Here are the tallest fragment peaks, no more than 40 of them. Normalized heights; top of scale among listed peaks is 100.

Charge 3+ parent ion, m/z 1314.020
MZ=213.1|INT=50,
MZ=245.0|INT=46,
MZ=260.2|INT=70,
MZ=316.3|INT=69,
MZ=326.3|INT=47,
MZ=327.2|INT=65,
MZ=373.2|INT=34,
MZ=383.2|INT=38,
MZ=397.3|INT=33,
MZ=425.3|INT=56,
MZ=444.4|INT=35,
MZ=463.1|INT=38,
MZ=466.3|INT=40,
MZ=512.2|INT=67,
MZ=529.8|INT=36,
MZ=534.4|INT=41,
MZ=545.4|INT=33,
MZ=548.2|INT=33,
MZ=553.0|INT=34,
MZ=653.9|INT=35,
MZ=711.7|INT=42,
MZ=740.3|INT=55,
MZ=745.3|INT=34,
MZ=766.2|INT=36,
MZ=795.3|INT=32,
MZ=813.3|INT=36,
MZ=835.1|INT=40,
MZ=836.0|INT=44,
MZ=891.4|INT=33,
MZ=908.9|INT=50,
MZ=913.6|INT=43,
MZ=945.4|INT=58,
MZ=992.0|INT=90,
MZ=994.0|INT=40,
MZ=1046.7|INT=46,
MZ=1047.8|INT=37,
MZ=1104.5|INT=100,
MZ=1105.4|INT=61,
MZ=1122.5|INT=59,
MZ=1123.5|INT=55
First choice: VILVNSNPATIMTDEAFADEIYFEPLTAESLTAIIK (90%)
Intensity explained: 32% | Residues whose order the peaks leave open: V1-I2, N5-N7, P8-I11, M12-L26, A28-E29, S30-L31, I35-K36
Peaks accounted for:
b(2)	213.1
y(2)	260.2
b(3)	326.3
y(3)	373.2
b(4)	425.3
y(4)	444.4
y(5)	545.4
b(7)	740.3
y(7)	745.3
y(9)	945.4
y(10)	1046.7
y(10)+i	1047.8
b(11)	1122.5

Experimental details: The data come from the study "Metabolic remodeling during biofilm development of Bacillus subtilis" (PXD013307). The sample analysed here came from Bacillus subtilis subsp. subtilis NCIB 3610 = ATCC 6051 = DSM 10. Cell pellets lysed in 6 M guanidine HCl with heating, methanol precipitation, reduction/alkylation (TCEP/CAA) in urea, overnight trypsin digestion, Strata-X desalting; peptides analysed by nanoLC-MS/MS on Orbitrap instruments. Recorded for this sample: strain: NCIB 3610; material: pellicle biofilm cells; time: 32 h. Proteins were cut into peptides with trypsin. The method of fragmentation was HCD. The fragment scans are low resolution (about ±0.5 m/z).